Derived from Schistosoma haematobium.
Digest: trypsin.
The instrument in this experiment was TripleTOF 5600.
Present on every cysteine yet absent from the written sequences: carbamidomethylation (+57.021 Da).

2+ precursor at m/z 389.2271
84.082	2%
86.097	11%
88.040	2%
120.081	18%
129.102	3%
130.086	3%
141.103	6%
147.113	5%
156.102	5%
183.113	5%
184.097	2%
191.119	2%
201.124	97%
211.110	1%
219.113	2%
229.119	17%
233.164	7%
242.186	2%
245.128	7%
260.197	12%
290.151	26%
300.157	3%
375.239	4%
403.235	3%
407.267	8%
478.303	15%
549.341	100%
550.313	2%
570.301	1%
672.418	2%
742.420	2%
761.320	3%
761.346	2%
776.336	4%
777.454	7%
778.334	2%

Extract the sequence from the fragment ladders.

A neutral mass of 776.440 Da follows from the precursor at m/z 389.2271 with charge 2+.

Series: y; read from: C-terminus; start: water plus a proton (19.018):
y1 147.113: +128.095 = K
y2 260.197: +113.084 = L/I
y3 407.267: +147.070 = F
y4 478.303: +71.036 = A
y5 549.341: +71.038 = A
Delta mass, final y ion to intact peptide (MH+): 228.11 = possibly D + L/I, or E + V, or M + P (order not shown)

b ions, from the N-terminus, starting at a proton (1.007):
b2 229.119: +228.112 = possibly D + L/I, or E + V, or M + P (order not shown)
b3 300.157: +71.038 = A

From these steps alone: {228.112}AAFLK. L stands for leucine or isoleucine, which have the same mass.

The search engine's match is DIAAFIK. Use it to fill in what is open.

228.112 Da is DI, whose residues add up to 228.111.
The whole peptide comes to 776.443 Da, against 776.440 measured.

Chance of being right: 0.99
Fragment assignments:
- y1, 147.113
- y2, 260.197
- y3, 407.267
- y4, 478.303
- y5, 549.341
- b2, 229.119
- b3, 300.157
- y1-H2O, 129.102
- y1-NH3, 130.086
- y2-H2O, 242.186
- b2-H2O, 211.110
- a1, 88.040
- a2, 201.124
- parent, 777.454
- internal AF-CO, 191.119
- internal AF, 219.113
- internal AAF, 290.151
- internal IAAF, 403.235
- Imm-K-NH3, 84.082
- Imm-L/I, 86.097
- Imm-F, 120.081